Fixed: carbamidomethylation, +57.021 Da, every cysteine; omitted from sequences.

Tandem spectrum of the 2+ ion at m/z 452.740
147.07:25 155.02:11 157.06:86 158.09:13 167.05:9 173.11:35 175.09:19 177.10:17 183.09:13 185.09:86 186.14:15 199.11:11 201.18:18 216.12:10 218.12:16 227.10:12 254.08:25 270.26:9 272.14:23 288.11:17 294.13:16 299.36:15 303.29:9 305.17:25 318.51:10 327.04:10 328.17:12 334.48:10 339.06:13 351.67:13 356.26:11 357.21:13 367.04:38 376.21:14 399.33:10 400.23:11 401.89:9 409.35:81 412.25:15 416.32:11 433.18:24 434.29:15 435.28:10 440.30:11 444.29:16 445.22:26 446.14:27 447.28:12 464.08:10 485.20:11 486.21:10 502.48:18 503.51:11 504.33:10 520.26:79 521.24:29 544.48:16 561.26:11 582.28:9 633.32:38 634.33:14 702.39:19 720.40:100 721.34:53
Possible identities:
  SPSLSGASAK (confidence 99%)
Modified residues: none
Share of listed intensity explained: 56%
Organism: Homo sapiens
Precursor neutral mass: 903.465 Da
Interpreted peaks:
147.07 25 y1
155.02 11 ?
157.06 86 a2
158.09 13 ?
167.05 9 b2-H2O
173.11 35 ?
175.09 19 ?
177.10 17 ?
183.09 13 ?
185.09 86 b2
186.14 15 ?
199.11 11 ?
201.18 18 ?
216.12 10 ?
218.12 16 y2
227.10 12 ?
254.08 25 b3-H2O
270.26 9 ?
272.14 23 b3
288.11 17 y3-NH3
294.13 16 ?
299.36 15 ?
303.29 9 ?
305.17 25 y3
318.51 10 ?
327.04 10 ?
328.17 12 ?
334.48 10 ?
339.06 13 ?
351.67 13 ?
356.26 11 ?
357.21 13 a4
367.04 38 ?
376.21 14 y4
399.33 10 ?
400.23 11 ?
401.89 9 ?
409.35 81 y9++
412.25 15 ?
416.32 11 ?
433.18 24 y5
434.29 15 ?
435.28 10 ?
440.30 11 ?
444.29 16 ?
445.22 26 ?
446.14 27 ?
447.28 12 ?
464.08 10 ?
485.20 11 ?
486.21 10 ?
502.48 18 ?
503.51 11 ?
504.33 10 ?
520.26 79 y6
521.24 29 y6 13C
544.48 16 ?
561.26 11 ?
582.28 9 b7-H2O
633.32 38 y7
634.33 14 y7 13C
702.39 19 y8-H2O
720.40 100 y8
721.34 53 y8 13C

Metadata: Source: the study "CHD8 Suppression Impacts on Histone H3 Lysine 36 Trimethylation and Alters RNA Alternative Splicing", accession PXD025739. Organism: Homo sapiens. Recorded for this sample: strain: iPSC-derived neural progenitor line GM8330-8; material: nuclear fraction; treatment: CHD8 immunoprecipitation (antibody NB100-60417, N-terminal); extract: co-immunoprecipitate, in-gel trypsin digest. Proteins were subjected to digestion with trypsin. Fragmentation: HCD; instrument: Orbitrap Fusion. Low-resolution MS/MS; allow 0.5 m/z on fragment masses.